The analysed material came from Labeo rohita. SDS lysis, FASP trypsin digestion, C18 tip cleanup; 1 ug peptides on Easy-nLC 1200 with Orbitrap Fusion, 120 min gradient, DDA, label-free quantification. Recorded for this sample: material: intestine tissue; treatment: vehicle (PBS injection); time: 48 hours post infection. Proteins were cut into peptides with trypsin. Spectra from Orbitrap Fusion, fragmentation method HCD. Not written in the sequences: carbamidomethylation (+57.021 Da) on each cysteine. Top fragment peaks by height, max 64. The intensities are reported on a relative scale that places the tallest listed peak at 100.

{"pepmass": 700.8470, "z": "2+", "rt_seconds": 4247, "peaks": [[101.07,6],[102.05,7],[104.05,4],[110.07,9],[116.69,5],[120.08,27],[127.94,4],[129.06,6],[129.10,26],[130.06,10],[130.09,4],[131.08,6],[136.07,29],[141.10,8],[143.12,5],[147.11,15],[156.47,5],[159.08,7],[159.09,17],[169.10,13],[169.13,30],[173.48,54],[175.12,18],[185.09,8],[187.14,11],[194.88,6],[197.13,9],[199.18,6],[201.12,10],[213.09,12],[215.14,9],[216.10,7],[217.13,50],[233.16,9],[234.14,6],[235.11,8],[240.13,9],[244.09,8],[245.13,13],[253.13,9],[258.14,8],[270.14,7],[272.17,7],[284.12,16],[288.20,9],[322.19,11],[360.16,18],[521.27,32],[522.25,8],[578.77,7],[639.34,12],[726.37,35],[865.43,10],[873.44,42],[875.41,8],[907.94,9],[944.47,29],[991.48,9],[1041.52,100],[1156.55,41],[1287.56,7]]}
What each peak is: y(1)+ 175.12 | y(2)+ 288.20 | y(5)+ 639.34 | y(6)+ 726.37 | y(7)+ 873.44 | y(8)+ 944.47 | y(9)+ 1041.52 | y(9)++ 521.27 | y(10)+ 1156.55 | b(2)+ 245.13 | b(3)+ 360.16 | a(2)+ 217.13 | int PA-CO 141.10 | int PA 169.10 | int DP-CO 185.09 | int DP 213.09 | int DPA 284.12 | imm M 104.05 | imm F 120.08 | imm Y 136.07
Potential peptides:
- IMDPAFSSTYLR [99%]
Precursor error: -0.8 ppm
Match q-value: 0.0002
Neutral mass: 1399.679 Da
Order taken from the database: I1-M2, S8-Y10